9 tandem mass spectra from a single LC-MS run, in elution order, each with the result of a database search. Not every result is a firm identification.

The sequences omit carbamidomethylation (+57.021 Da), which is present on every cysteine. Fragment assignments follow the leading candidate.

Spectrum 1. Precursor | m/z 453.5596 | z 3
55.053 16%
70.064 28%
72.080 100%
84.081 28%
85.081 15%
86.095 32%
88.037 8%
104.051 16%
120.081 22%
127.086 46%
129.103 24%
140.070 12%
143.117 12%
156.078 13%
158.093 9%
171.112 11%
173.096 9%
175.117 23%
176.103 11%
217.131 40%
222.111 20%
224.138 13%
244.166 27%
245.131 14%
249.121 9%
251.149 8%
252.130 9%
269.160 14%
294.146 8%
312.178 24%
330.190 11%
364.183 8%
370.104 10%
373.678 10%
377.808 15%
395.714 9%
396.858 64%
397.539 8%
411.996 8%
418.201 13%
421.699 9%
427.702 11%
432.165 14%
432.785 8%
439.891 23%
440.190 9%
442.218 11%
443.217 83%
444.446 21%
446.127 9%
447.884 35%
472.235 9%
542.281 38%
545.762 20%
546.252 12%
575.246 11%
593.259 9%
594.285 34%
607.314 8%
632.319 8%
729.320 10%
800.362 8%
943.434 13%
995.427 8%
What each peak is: 175.117 (y1 +R), 312.178 (y2 +H), 443.217 (y3 +M), 222.111 (y3²⁺), 542.281 (y4 +V), 421.699 (y8²⁺), 943.434 (y9 +T), 545.762 (y10²⁺ +F), 594.285 (y11²⁺ +P), 269.160 (b2 +K[+43.0058]P), 373.678 (b7²⁺), 158.093 (y1-NH3), 251.149 (b2-H2O), 252.130 (b2-NH3), 729.320 (b7-NH3), 800.362 (b8-NH3), 447.884 (parent-NH3³⁺), 143.117 (internal AV-CO), 171.112 (internal AV), 249.121 (internal FT), 575.246 (internal PFTGGD), 70.064 (immonium P), 72.080 (immonium V), 104.051 (immonium M), 120.081 (immonium F)
Potential peptides:
1. K[+43.0058]PFTGGDAVMHR (confidence 0.75)
2. [+43.0058]-KPFTGGDAVMHR (confidence 0.15)
Taxon: Haloferax mediterranei
Neutral mass: 1357.657 Da

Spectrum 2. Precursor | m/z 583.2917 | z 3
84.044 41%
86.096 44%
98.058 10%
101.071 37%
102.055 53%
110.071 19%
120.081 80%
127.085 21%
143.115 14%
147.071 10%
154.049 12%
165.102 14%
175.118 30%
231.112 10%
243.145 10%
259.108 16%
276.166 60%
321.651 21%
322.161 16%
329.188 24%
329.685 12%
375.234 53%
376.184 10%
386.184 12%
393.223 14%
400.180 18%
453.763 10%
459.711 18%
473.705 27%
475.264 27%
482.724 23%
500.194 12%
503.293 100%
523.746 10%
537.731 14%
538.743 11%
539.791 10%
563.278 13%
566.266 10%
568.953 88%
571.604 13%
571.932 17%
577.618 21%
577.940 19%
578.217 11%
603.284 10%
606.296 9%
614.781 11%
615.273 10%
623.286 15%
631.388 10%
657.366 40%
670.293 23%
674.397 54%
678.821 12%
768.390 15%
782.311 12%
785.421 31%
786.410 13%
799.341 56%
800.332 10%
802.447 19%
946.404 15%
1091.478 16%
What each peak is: 175.118 (y1 +R), 276.166 (y2 +T), 375.234 (y3 +V), 503.293 (y4 +Q), 674.397 (y5 +K[+43.0058]), 802.447 (y6 +Q), 475.264 (y7²⁺ +F), 539.791 (y8²⁺ +E), 500.194 (b4), 670.293 (b6 +GI), 799.341 (b7 +E), 400.180 (b7²⁺), 946.404 (b8 +F), 473.705 (b8²⁺), 537.731 (b9²⁺ +Q), 623.286 (b10²⁺ +K[+43.0058]), 243.145 (y4-H2O²⁺), 657.366 (y5-NH3), 329.188 (y5-NH3²⁺), 785.421 (y6-NH3), 393.223 (y6-NH3²⁺), 606.296 (b6-CH4SO), 782.311 (b7-NH3), 614.781 (b10-NH3²⁺), 577.618 (parent-NH3³⁺), 84.044 (immonium E-H2O), 86.096 (immonium L/I), 101.071 (immonium Q), 102.055 (immonium E), 110.071 (immonium H), 120.081 (immonium F)
Potential peptides:
1. SM[+15.9949]HQGIEFQK[+43.0058]QVTR (confidence 0.85)
2. other (confidence 0.15)
Share of listed intensity explained: 66%
Taxon: Haloferax mediterranei
Neutral mass: 1746.853 Da

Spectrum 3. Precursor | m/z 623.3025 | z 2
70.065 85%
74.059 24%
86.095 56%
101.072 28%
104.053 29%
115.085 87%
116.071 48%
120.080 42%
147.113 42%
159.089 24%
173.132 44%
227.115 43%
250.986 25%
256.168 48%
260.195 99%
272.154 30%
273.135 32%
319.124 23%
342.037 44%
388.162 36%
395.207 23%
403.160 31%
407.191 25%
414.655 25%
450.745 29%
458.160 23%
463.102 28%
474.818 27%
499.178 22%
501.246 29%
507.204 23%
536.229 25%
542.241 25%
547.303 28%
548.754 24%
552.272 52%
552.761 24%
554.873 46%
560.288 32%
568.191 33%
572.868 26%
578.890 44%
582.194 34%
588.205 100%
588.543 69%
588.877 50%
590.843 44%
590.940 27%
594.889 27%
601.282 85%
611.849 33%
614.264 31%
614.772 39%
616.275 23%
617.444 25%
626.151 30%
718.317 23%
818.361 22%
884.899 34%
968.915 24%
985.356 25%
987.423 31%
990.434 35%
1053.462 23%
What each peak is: 147.113 (y1 +K), 260.195 (y2 +L), 547.303 (y5 +GTE), 990.434 (y8 +EE[+21.9819]Y), 552.272 (y9²⁺ +I), 256.168 (b3 +AAI), 536.229 (b5 +EE[+21.9819]), 115.085 (a2), 74.059 (immonium T), 86.095 (immonium L/I)
Potential peptides:
1. AAIEEYGTELK, carrying a sodium ion in place of a proton (+21.982 Da) at an undetermined site (confidence 0.90)
Taxon: Haloferax mediterranei
Neutral mass: 1244.590 Da

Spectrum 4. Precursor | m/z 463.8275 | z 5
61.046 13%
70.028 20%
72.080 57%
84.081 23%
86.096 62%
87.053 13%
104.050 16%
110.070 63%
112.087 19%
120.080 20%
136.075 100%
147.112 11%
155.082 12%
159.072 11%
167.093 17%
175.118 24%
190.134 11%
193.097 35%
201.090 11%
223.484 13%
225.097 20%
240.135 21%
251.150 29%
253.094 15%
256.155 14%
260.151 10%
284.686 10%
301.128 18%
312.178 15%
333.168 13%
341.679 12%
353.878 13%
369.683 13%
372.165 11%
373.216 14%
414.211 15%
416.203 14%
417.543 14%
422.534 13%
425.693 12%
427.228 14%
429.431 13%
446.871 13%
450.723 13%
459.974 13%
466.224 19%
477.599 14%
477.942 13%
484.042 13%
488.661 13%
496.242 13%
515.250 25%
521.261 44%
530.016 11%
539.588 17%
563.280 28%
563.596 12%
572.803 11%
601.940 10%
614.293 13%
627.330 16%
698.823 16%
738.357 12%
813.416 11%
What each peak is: 175.118 (y1 +R), 312.178 (y2 +H), 563.280 (y4 +HN), 813.416 (y6 +HI), 521.261 (y8²⁺ +PM), 422.534 (y10³⁺ +SH), 698.823 (y11²⁺ +M), 466.224 (y11³⁺), 539.588 (y13³⁺ +GY), 251.150 (b2 +LH), 414.211 (b3 +Y), 627.330 (b5 +VN), 738.357 (b7-NH3), 369.683 (b7-NH3²⁺), 450.723 (b8-H2O²⁺), 225.097 (internal SH), 301.128 (internal HY), 72.080 (immonium V), 86.096 (immonium L/I), 110.070 (immonium H), 112.087 (immonium R-NH3), 136.075 (immonium Y)
Potential peptides:
1. LHYVNAGYMSHPMHIHNHR with an M+1 precursor (confidence 0.98)
Share of listed intensity explained: 51%
Taxon: Haloferax mediterranei
Neutral mass: 2314.101 Da (M+1 peak)

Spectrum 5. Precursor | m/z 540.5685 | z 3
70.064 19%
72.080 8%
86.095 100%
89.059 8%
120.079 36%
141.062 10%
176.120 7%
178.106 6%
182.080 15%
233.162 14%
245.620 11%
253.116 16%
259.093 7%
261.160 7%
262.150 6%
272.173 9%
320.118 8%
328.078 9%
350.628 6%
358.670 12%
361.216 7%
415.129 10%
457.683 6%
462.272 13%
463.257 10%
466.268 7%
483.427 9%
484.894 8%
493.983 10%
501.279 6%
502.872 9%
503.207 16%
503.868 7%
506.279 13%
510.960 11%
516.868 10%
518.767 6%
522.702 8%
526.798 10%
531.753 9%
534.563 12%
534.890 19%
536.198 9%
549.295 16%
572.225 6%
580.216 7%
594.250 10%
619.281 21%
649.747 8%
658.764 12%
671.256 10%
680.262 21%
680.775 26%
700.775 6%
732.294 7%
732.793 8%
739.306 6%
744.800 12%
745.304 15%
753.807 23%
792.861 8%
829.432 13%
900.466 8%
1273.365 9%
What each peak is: 262.150 (y2 +SR), 361.216 (y3 +V), 462.272 (y4 +T), 549.295 (y5 +S), 594.250 (y10²⁺), 680.262 (y12²⁺ +GD), 753.807 (y13²⁺ +F), 502.872 (y13³⁺), 261.160 (b2 +IF), 671.256 (y12-H2O²⁺), 744.800 (y13-H2O²⁺), 745.304 (y13-NH3²⁺), 233.162 (a2), 534.563 (parent-H2O³⁺), 534.890 (parent-NH3³⁺), 259.093 (internal EE), 72.080 (immonium V), 86.095 (immonium L/I), 120.079 (immonium F), 503.207 (y13³⁺ 13C)
Potential peptides:
1. IFGDLDNEESTVSR with a calcium ion in place of two protons (+37.947 Da) (unlocalised) (confidence 0.90)
Taxon: Haloferax mediterranei
Neutral mass: 1618.684 Da

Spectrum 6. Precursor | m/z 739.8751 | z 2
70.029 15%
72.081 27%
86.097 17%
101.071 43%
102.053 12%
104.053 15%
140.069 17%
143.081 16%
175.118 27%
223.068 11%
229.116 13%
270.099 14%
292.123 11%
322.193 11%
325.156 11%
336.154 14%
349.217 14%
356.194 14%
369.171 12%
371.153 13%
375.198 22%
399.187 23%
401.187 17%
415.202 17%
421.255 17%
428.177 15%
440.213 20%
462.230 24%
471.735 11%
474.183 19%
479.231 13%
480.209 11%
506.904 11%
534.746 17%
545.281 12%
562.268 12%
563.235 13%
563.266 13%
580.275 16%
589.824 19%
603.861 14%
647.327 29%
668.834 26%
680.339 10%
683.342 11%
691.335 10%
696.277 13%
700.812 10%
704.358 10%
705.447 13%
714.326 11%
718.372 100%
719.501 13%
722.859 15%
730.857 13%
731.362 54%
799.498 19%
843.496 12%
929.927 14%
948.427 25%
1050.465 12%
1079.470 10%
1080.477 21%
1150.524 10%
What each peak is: 175.118 (y1 +R), 322.193 (y2 +F), 421.255 (y3 +V), 705.447 (y5 +LK[+43.0058]), 668.834 (y10²⁺), 704.358 (y11²⁺ +A), 143.081 (b2 +AA), 474.183 (b5 +DDT), 730.857 (parent-H2O²⁺), 731.362 (parent-NH3²⁺), 72.081 (immonium V), 86.097 (immonium L/I)
Potential peptides:
1. AADDTYHLK[+43.0058]VFR (confidence 0.75)
2. other (confidence 0.25)
Neutral mass: 1477.736 Da

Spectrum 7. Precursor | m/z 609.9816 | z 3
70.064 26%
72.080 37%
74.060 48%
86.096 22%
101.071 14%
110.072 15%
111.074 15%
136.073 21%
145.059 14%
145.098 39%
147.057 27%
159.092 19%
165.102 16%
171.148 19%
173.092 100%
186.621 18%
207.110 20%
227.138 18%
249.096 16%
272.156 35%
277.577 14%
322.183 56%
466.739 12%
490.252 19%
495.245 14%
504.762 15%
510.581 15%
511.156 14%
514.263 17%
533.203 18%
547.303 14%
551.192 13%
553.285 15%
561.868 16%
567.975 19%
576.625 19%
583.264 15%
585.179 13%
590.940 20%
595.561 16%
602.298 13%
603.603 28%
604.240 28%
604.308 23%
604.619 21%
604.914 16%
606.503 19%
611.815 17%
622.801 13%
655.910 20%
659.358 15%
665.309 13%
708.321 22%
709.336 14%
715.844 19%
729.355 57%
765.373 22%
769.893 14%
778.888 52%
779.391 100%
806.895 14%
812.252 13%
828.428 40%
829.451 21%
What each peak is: -
Potential peptides: no confident match
Neutral mass: 1826.923 Da

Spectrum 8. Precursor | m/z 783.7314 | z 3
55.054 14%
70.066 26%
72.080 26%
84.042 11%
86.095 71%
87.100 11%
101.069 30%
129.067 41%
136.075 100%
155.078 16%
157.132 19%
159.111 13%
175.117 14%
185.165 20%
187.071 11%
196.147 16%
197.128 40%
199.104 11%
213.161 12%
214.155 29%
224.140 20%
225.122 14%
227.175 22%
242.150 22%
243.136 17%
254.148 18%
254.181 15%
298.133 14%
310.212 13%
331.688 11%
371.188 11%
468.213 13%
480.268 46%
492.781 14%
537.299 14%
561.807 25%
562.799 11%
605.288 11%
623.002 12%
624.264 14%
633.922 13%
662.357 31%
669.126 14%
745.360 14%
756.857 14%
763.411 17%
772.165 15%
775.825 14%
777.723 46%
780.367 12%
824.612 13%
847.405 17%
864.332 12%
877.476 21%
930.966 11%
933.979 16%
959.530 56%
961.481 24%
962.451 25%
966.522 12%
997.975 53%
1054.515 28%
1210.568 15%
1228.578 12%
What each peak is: 175.117 (y1 +R), 662.357 (y6), 331.688 (y6²⁺), 763.411 (y7 +T), 959.530 (y9 +PV), 480.268 (y9²⁺), 561.807 (y10²⁺ +Y), 847.405 (y15²⁺), 962.451 (y17²⁺ +ET), 997.975 (y18²⁺ +A), 1054.515 (y19²⁺ +I), 242.150 (b2 +QL), 224.140 (b2-H2O), 225.122 (b2-NH3), 537.299 (b5-H2O), 1210.568 (b11-NH3), 101.069 (a1), 214.155 (a2), 777.723 (parent-H2O³⁺), 129.067 (internal AG), 197.128 (internal PV), 227.175 (internal LI), 70.066 (immonium P), 72.080 (immonium V), 86.095 (immonium L/I), 136.075 (immonium Y), 87.100 (immonium L/I 13C)
Potential peptides:
1. QLIAETAVESYYPVTPYAGVR and a sodium ion in place of a proton (+21.982 Da), position not fixed by the fragments (confidence 0.40)
2. other (confidence 0.60)
Neutral mass: 2348.172 Da

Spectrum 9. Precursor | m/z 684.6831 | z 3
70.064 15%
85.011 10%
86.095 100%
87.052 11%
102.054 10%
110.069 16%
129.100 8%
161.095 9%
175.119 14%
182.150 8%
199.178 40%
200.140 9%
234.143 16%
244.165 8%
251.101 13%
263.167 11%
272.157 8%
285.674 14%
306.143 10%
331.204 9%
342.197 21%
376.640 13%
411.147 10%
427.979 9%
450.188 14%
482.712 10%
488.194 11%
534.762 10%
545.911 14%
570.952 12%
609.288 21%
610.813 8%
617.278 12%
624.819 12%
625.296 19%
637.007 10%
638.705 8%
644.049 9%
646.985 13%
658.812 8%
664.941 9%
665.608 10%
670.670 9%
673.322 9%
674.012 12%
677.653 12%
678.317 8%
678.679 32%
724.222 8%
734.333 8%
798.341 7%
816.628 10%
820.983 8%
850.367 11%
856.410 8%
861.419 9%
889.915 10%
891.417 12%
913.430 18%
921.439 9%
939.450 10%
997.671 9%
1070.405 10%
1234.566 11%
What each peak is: -
Potential peptides: unknown
Neutral mass: 2051.027 Da

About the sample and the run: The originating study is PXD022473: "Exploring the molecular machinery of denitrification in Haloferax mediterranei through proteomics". The sample derives from Haloferax mediterranei ATCC 33500. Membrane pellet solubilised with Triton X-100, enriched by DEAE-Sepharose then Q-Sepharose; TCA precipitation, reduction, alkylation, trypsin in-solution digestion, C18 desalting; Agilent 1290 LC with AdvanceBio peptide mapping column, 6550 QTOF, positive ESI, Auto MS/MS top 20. Sample details: strain: R-4 (ATCC 33500); material: membrane fraction (detergent micelles); genotype: wild type; treatment: anaerobic with 50 mM nitrate (denitrifying); time: 6 days anaerobic incubation; medium: 20% salt water with 0.5% yeast extract; extract: Triton X-100 solubilised membrane proteins; method: reversed-phase peptide LC, positive ESI QTOF, Auto MS/MS. Protease used: trypsin. Fragmentation by CID.